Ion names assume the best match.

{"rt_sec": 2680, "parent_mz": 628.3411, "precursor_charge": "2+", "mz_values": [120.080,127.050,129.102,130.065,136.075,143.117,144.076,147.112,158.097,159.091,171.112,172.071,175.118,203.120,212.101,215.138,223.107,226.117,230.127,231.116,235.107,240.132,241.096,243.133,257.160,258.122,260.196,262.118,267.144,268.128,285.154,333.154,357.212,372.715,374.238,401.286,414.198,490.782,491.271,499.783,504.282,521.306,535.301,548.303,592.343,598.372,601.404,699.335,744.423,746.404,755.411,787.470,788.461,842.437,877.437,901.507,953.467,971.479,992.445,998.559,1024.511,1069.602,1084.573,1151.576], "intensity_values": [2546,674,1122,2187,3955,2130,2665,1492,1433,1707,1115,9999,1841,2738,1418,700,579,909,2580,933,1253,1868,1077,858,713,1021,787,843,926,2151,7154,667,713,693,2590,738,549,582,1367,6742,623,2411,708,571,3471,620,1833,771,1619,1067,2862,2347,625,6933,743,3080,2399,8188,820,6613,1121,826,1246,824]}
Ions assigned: 159.091 [immonium W]; 175.118 [y1]; 230.127 [a2]; 258.122 [b2]; 357.212 [y6-NH3^2+]; 401.286 [y3]; 490.782 [y9-H2O^2+]; 491.271 [y9-NH3^2+]; 499.783 [y9^2+]; 535.301 [y10^2+]; 601.404 [y5]; 787.470 [y7]; 901.507 [y8]; 998.559 [y9]; 1069.602 [y10]
Plausible peptides:
  WAPNGESILLR, near certain
Mods: none | Bonds covered: 7 of 10 | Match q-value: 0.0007 | Species: Caenorhabditis elegans | Precursor neutral mass: 1254.668 Da

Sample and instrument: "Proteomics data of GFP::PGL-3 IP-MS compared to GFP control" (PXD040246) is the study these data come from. Source organism: Caenorhabditis elegans. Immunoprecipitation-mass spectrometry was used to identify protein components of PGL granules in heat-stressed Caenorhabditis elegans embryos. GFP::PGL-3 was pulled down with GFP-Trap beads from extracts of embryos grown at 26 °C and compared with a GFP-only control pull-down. Proteolysis: trypsin. Precursors were fragmented using HCD; instrument: Orbitrap Exploris 480.